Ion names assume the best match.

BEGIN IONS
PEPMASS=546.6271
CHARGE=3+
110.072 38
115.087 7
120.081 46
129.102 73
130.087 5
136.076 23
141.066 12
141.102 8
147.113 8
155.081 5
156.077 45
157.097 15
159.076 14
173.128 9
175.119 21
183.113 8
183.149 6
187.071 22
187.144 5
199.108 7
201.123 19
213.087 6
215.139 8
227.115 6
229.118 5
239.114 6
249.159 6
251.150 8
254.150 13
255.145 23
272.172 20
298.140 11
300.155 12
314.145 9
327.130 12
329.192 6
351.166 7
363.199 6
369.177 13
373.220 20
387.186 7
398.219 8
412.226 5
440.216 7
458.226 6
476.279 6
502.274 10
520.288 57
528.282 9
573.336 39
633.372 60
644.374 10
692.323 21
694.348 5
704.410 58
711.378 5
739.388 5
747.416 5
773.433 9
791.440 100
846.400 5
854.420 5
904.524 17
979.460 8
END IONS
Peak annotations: y1 = 156.077; y2 = 227.115; y3 = 314.145; y5 = 528.282; b2 = 157.097; a2 = 129.102; immonium H = 110.072; immonium F = 120.081
Likeliest peptide: GVELTHVNFLTLSAH
Posterior probability: 30%
Lower-ranked matches: ASLDGISEM[+15.9949]TTKLKK (confidence 10%)

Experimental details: The study covers Spodoptera frugiperda and Trichoplusia ni. The sample: strain: Sf21; material: cells; extract: tryptic peptides, high pH reversed-phase prefractionated; method: MaxQuant Andromeda peak list, HCD FTMS. The digesting enzyme was trypsin. These are deconvoluted peaks, so an ion of higher charge, the precursor included, can appear at its 1+ m/z.